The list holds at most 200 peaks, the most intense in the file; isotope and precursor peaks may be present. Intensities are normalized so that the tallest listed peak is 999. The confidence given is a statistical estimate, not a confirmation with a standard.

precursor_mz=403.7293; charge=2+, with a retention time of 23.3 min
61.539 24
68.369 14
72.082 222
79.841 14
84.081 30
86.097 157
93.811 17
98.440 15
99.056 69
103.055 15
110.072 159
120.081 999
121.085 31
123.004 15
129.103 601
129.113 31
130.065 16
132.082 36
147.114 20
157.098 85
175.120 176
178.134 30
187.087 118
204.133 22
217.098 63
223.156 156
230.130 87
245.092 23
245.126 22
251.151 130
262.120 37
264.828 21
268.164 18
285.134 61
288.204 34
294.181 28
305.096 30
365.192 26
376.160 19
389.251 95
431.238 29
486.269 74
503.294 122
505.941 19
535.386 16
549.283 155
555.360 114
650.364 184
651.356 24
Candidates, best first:
- GVFNTIR [0.98]
PTMs: none | Chemical formula: C36H59N11O10 | Calculated monoisotopic mass: 805.4446 Da | Residues the ladder does not order: G1-V2
What each peak is: 72.082 V immonium, 86.097 L/I immonium, 120.081 F immonium, 121.085 F immonium iso1, 129.103 a2, 129.113 R immonium, 157.098 b2, 175.120 y1, 262.120 int. FN, 288.204 y2, 389.251 y3, 486.269 y4-NH3, 503.294 y4, 650.364 y5

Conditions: The origin of the sample is Sordaria macrospora. Experimental condition: genotype: wild type; medium: SWG medium. The digest was prepared with trypsin. Fragment spectra were generated by HCD and measured on Q Exactive HF.